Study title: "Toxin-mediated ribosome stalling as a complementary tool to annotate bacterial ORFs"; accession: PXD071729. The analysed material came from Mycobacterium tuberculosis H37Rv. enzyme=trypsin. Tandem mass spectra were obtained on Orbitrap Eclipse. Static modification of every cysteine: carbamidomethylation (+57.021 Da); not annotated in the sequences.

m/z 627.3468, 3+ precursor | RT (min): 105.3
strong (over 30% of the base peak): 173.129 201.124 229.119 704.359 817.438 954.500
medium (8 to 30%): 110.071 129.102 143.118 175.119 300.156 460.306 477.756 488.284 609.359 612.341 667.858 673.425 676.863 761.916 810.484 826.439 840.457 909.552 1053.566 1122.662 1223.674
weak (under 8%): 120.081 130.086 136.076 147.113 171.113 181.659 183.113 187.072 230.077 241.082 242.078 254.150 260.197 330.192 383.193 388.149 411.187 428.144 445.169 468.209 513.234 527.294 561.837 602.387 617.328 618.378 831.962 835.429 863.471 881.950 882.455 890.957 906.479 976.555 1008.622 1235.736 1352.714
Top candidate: SLGSDNAINVVHATVAALK [99%]
Mods: none
Formula: C81H138N24O27
Matched intensity: 36%
Cleavages seen: 10 of 18
Order not fixed by the main ion series: S1-L2, G3-A7, T14-A17
Labelled peaks: imm H (110.071); y1-H2O (129.102); y1-NH3 (130.086); y1 (147.113); a2 (173.129); b2-H2O (183.113); b2 (201.124); y2 (260.197); SDNA internal (388.149); y11++ (561.837); y6 (602.387); y12++ (618.378); y7 (673.425); y8 (810.484); y17++ (840.457); y9 (909.552); y10 (1008.622); y11 (1122.662)
Looks chimeric with: VEEGIEGLVHISELAER, 3+, precursor 627.33. Ions: y1 (175.119); b2 (229.119); y4 (488.284); y5 (617.328); y6 (704.359); y7 (817.438); y8 (954.500); y9 (1053.566); y11 (1223.674); y12 (1352.714)